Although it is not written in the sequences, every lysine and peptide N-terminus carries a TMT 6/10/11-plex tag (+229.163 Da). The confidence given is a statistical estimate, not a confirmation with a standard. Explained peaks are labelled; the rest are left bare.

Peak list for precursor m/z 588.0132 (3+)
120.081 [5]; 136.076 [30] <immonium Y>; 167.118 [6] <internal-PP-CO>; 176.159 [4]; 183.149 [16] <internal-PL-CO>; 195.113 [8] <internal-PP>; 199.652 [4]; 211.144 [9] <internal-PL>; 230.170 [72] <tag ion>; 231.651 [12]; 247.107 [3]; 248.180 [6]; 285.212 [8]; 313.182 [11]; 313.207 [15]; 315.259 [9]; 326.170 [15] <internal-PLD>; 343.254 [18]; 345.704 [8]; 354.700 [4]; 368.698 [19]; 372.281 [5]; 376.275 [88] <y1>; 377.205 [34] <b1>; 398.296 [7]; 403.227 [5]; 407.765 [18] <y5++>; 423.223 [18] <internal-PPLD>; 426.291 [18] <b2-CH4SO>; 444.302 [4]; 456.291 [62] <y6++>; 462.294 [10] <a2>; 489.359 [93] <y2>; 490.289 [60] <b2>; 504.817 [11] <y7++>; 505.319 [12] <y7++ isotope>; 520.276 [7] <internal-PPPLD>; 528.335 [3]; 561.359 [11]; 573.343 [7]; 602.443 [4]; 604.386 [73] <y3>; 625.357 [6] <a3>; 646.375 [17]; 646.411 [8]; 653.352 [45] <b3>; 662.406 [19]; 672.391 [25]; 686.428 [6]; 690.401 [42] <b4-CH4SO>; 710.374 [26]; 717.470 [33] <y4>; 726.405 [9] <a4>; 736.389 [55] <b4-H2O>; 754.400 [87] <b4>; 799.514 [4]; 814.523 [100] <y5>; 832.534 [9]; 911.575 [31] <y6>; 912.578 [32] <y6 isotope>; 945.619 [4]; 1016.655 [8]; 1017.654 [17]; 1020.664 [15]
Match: M[Oxidation]IYTPPPLDIK - 99%
Share of listed intensity explained: 77%
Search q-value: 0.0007
Protein match: Protein I'm not dead yet (Indy, Q9VVT2)
Taxon: Drosophila melanogaster
Observed mass: 1761.018 Da
Residues the ladder does not order: none

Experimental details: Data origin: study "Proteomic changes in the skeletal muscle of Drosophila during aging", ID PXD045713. The specimen is from Drosophila melanogaster. Conditions of this sample: run type: fraction series; strain: w1118; material: thorax (skeletal muscle), male; mixed conditions: age 1 week and 8 weeks; fraction: 7. Proteins were cut into peptides with trypsin. Fragmentation: HCD; instrument: Orbitrap Fusion.